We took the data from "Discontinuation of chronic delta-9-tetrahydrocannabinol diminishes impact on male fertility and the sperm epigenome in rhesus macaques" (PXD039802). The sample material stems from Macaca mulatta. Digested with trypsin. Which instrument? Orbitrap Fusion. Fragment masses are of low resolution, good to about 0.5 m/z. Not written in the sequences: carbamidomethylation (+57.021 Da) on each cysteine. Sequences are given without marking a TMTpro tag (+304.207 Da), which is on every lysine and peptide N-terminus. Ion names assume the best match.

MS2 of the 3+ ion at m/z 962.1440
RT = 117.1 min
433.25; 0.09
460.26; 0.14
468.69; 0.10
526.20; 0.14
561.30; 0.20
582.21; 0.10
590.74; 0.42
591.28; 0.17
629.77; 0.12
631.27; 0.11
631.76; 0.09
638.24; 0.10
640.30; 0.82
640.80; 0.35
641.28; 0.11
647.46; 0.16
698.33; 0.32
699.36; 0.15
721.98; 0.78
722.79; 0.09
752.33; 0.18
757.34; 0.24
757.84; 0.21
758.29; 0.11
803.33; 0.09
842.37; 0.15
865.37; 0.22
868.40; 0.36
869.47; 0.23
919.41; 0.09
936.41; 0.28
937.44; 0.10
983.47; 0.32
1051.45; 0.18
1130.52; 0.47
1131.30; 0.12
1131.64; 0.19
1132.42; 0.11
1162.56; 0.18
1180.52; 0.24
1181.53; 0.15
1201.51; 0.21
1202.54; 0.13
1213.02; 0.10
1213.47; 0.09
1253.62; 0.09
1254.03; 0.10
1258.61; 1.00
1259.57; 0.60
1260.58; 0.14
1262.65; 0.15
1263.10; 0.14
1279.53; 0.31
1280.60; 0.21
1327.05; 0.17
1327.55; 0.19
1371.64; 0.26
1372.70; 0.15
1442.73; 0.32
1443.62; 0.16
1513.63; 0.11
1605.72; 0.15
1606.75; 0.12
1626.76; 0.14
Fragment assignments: y4 at 460.26 | y5 +T at 561.30 | y6 +H at 698.33 | y8 +GL at 868.40 | y9 +D at 983.47 | y10 +F at 1130.52 | y11 +A at 1201.51 | y12 +G at 1258.61 | y12++ at 629.77 | y13 +L at 1371.64 | y14 +A at 1442.73 | y14++ at 721.98 | y15 +Y at 1605.72 | y15++ at 803.33 | b3 +MSD at 638.24 | b4 +N at 752.33 | b5 +L at 865.37 | b6 +A at 936.41 | b7 +D at 1051.45 | b8 +E at 1180.52 | b8++ at 590.74 | b9 +V at 1279.53 | b9++ at 640.30 | b11 +YA at 1513.63 | b12 +L at 1626.76 | b13++ +G at 842.37 | b20++ at 1213.02 | b21++ +V at 1263.10 | b22++ +E at 1327.05 | b6-NH3 at 919.41 | b21-H2O++ at 1253.62 | b19++ or b8-H2O at 1162.56 | y6 isotope at 699.36 | y8 isotope at 869.47 | b6 isotope at 937.44 | y11 isotope at 1202.54 | y12 isotope at 1259.57 | b9 isotope at 1280.60 | y13 isotope at 1372.70 | y14 isotope at 1443.62 | y15 isotope at 1606.75
Peptide matches:
  MSDNLADEVYALGAFDGLHTVEGR: 99%
Share of listed intensity explained: 76% | Precursor neutral mass: 2883.410 Da | Order not shown by the fragments: M1-D3, G17-L18, G23-R24